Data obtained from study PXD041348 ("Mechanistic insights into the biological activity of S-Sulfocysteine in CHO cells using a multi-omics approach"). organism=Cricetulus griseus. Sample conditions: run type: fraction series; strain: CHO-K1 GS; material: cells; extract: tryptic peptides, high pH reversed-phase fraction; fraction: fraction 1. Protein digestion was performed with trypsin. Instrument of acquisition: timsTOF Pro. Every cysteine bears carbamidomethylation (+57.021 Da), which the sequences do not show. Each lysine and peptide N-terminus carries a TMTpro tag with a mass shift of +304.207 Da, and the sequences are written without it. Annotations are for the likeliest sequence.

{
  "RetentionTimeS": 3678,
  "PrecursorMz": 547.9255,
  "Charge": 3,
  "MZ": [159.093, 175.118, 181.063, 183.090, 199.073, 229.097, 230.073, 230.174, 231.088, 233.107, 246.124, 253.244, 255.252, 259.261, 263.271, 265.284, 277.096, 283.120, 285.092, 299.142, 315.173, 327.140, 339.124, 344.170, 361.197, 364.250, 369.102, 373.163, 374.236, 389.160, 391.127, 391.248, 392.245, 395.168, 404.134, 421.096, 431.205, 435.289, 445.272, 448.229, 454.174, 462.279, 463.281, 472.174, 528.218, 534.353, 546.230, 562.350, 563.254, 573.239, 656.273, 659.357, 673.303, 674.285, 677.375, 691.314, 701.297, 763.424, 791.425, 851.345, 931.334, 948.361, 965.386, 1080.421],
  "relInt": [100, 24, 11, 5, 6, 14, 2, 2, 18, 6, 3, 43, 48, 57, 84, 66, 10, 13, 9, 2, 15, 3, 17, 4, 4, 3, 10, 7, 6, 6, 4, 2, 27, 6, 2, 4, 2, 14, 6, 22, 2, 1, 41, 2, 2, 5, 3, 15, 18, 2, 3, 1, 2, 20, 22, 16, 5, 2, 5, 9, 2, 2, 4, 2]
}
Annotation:
y1	175.118
y2	361.197
y3	448.229
y4	563.254
y5	691.314
y6	851.345
y7	965.386
y8	1080.421
b1	392.245
b2	463.281
b3	562.350
b4	677.375
b5	791.425
y2-NH3	344.170
y3-NH3	431.205
y4-NH3	546.230
y5-H2O	673.303
y5-NH3	674.285
y7-NH3	948.361
b2-H2O	445.272
a1	364.250
a2	435.289
a3	534.353
a5	763.424
W immonium	159.093
Putative peptide: SAVDNCQDSWR
Estimated probability: 99%
Alternative assignments: nothing close
PTMs: only the fixed ones
Error: +0.6 ppm
Cleavages seen: 10 of 10
Measured neutral mass: 1640.755 Da
Stretches of unproven order: none